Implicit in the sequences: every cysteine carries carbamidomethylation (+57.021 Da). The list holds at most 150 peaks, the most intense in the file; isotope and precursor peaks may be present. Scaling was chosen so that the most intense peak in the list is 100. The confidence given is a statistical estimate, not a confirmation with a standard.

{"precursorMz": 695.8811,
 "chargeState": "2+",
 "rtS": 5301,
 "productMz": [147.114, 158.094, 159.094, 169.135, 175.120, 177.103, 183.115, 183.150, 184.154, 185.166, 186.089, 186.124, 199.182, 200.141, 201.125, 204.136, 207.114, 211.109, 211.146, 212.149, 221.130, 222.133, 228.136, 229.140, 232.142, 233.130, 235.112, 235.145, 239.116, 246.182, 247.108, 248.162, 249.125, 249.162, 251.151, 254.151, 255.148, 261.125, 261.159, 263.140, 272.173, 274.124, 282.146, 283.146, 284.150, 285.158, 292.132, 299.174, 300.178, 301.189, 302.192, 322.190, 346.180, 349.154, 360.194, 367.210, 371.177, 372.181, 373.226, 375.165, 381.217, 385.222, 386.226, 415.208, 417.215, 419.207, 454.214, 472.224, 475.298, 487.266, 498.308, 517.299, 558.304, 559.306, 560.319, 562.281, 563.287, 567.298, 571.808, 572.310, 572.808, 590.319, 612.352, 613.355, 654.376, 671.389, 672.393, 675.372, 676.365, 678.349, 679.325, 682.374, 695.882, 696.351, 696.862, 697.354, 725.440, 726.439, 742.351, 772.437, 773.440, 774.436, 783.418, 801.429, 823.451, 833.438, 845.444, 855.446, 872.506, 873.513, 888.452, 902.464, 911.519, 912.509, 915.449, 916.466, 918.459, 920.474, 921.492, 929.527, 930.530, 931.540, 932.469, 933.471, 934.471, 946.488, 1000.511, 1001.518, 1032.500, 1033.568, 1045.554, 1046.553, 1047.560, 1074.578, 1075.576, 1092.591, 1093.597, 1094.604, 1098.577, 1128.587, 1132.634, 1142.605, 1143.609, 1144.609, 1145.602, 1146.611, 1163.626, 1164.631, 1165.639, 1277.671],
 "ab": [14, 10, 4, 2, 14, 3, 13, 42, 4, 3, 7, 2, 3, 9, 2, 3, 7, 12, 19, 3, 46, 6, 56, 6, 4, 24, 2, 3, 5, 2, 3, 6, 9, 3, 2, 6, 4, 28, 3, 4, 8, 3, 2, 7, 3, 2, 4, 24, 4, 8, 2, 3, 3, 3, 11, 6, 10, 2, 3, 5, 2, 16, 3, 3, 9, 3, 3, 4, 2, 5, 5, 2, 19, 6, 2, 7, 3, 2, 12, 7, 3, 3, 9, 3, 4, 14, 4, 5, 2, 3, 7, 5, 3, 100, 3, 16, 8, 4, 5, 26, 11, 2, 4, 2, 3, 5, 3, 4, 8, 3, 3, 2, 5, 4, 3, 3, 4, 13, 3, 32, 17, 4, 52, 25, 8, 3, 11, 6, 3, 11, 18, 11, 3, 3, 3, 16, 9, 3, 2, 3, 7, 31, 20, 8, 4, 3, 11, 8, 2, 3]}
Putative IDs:
1. LNAYGFLNLHTK 99%
Theoretical neutral mass: 1389.7405 Da
Precursor error: +5.1 ppm
Explained intensity: 26%
Organism: Bombyx mori
Precursor neutral mass: 1389.748 Da
Residues the ladder does not order: none
Fragment assignments: 147.11 -> y(1), 248.16 -> y(2), 385.22 -> y(3), 498.31 -> y(4), 612.35 -> y(5), 725.44 -> y(6), 872.51 -> y(7), 929.53 -> y(8), 1092.59 -> y(9), 1163.63 -> y(10), 1277.67 -> y(11), 228.14 -> b(2), 299.17 -> b(3), 367.21 -> y(3)-H2O, 911.52 -> y(8)-H2O, 912.51 -> y(8)-NH3, 1074.58 -> y(9)-H2O, 211.11 -> b(2)-NH3, 282.15 -> b(3)-NH3, 200.14 -> a(2), 695.88 -> precursor^2, 292.13 -> internal AYG, 349.15 -> internal NAY, 229.14 -> b(2) iso1, 300.18 -> b(3) iso1, 386.23 -> y(3) iso1, 613.36 -> y(5) iso1, 726.44 -> y(6) iso1, 873.51 -> y(7) iso1, 930.53 -> y(8) iso1, 931.54 -> y(8) iso2, 1075.58 -> y(9)-H2O iso1, 1093.60 -> y(9) iso1, 1094.60 -> y(9) iso2, 1164.63 -> y(10) iso1, 1165.64 -> y(10) iso2
Another precursor seems to contribute: TFPLCTIANTPR, 2+, precursor 695.86. Ions: 175.12 -> y(1), 249.13 -> b(2), 272.17 -> y(2), 346.18 -> b(3), 487.27 -> y(4), 558.30 -> y(5), 671.39 -> y(6), 772.44 -> y(7), 932.47 -> y(8), 1045.55 -> y(9), 1142.61 -> y(10)

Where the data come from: The origin of the sample is Bombyx mori. Sample conditions: material: whole animal; time: egg, freshly laid (white); stage: egg. Protein digestion was performed with trypsin. The spectra come from Orbitrap Exploris 480, and fragmentation was by HCD.